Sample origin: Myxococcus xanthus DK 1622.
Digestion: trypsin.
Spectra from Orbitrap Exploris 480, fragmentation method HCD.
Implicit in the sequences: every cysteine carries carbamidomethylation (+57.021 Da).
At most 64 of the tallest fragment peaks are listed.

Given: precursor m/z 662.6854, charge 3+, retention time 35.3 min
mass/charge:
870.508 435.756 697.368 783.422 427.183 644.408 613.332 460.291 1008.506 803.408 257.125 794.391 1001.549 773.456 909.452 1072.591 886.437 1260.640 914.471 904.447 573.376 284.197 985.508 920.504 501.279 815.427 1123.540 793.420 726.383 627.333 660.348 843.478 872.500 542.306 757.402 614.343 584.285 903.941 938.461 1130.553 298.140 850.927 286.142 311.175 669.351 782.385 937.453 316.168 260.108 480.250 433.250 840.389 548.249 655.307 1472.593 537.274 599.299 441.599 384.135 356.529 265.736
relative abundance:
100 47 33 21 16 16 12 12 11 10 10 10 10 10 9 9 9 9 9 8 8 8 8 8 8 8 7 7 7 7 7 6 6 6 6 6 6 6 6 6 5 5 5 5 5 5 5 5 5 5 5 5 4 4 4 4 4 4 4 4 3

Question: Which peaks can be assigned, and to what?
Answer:
| m/z | ion |
|---|---|
| 260.108 | GMA internal |
| 284.197 | b_3 |
| 298.140 | PEA internal |
| 435.756 | y_8(2+) |
| 460.291 | y_4 |
| 501.279 | y_9(2+) |
| 573.376 | y_5 |
| 627.333 | b_6 |
| 644.408 | y_6 |
| 773.456 | y_7 |
| 783.422 | b_8 |
| 870.508 | y_8 |
| 914.471 | b_9 |
| 985.508 | b_10 |
| 1001.549 | y_9 |
| 1072.591 | y_10 |
| 1260.640 | y_12 |

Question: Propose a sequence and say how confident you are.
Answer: VIAVEDVGMAMPEAISVVR
Probability: 99%

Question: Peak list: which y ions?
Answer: y4, y5, y6, y7, y8, y9, y10 and y12.